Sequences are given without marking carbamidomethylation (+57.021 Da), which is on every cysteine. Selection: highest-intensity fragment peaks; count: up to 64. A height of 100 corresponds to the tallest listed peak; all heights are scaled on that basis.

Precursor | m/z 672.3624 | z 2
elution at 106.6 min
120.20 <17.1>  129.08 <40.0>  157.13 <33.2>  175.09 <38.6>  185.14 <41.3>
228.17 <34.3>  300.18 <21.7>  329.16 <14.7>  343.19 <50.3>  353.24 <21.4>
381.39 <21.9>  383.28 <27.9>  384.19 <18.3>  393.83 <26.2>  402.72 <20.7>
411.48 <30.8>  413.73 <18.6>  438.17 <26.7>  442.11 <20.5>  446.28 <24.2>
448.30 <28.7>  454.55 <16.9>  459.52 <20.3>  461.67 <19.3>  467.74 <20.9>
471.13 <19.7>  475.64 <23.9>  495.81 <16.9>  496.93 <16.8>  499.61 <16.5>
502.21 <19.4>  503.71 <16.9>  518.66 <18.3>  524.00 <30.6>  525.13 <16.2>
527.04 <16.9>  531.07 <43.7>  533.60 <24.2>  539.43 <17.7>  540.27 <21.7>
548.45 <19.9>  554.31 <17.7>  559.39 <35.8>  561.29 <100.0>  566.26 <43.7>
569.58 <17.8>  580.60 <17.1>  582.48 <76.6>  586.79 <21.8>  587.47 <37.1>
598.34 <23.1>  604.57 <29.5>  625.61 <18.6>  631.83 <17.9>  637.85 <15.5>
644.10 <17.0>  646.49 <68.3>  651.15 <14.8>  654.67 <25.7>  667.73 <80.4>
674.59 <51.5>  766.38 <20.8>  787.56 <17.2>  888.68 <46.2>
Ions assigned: {"y1+": 175.09, "y4+": 446.28, "y5+": 561.29, "y7+": 787.56, "y8+": 888.68, "b1+": 157.13, "b2+": 228.17, "b3+": 343.19, "b4-H2O+": 438.17, "a1+": 129.08}
Proposed peptide: [Carbamyl]-LADLTILDAEAR
How sure: moderate
Measured neutral mass: 1342.710 Da

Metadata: The sample comes from Methylorubrum extorquens PA1. Sample details: strain: PA1; material: bacterial cells. The digestion used trypsin. The instrument in this experiment was Orbitrap Fusion; ions were fragmented by HCD. Fragment masses are of low resolution, good to about 0.5 m/z.